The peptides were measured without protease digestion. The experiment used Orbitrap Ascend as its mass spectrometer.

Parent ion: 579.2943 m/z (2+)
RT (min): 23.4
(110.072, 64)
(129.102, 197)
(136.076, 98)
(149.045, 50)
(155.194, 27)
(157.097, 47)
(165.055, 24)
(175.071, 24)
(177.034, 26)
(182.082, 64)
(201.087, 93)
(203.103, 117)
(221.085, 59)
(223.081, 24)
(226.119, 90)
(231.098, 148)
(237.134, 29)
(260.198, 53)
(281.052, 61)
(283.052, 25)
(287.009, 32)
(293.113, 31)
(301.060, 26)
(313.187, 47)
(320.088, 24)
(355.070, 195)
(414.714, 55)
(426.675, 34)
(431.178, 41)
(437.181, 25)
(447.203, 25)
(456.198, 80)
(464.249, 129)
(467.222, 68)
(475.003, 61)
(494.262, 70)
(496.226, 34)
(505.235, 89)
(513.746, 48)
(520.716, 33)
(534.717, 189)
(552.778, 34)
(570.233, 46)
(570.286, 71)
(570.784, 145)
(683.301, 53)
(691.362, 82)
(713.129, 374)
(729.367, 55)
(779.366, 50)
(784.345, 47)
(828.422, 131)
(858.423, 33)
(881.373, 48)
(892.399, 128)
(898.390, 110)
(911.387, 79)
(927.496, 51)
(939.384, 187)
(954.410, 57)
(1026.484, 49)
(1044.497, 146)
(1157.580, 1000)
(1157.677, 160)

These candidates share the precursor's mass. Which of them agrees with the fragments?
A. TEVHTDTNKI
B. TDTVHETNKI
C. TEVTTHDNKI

TEVHTDTNKI, labeled A.

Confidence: very strong, 99%
Peak labels: precursor 1157.580, b2 231.098, precursor-NH3(2+) 570.784, y7 828.422, y8(2+) 464.249, a2 203.103, b8 898.390, b9-NH3(2+) 505.235, y6 691.362, precursor-H2O(2+) 570.286, b4 467.222, Imm-H 110.072, y7(2+) 414.714, b6 683.301, y2 260.198, y8 927.496, b9 1026.484, b9(2+) 513.746, b7 784.345